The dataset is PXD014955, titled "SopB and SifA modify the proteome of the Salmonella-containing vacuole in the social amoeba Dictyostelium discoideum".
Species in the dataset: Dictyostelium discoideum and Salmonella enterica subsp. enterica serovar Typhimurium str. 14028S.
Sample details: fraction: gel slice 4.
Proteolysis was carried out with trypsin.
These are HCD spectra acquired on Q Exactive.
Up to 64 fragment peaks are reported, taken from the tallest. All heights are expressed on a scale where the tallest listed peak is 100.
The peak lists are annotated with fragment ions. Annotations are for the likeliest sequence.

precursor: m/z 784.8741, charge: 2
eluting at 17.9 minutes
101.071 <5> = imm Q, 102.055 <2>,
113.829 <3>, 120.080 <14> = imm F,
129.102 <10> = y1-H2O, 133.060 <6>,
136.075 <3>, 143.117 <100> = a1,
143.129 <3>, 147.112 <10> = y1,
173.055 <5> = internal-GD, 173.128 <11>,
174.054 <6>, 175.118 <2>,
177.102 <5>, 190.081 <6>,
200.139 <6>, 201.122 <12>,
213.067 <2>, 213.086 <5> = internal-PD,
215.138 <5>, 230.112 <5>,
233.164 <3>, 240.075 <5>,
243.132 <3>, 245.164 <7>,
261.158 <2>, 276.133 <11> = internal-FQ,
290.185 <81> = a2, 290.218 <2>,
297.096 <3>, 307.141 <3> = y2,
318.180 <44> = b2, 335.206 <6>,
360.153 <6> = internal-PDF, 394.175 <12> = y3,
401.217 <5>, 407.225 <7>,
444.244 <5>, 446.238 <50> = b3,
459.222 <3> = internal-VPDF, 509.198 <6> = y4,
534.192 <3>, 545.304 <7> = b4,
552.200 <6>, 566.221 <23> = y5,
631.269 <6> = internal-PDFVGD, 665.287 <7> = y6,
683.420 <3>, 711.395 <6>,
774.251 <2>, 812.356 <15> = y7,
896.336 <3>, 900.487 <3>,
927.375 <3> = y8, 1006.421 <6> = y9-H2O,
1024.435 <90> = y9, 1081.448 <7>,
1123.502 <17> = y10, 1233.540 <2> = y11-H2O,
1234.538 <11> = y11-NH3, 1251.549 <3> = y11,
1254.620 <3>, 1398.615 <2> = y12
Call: (cam)-IFQVPDFVGDSC(cam)K
Reliability: 85%
Other candidates: none found
Mods: carbamidomethylation on the N-terminus and carbamidomethylation on C12
Formula: C70H105N17O22S
Intensity explained: 78%
Backbone bonds with an ion: 12 of 12
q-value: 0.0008
Species: Dictyostelium discoideum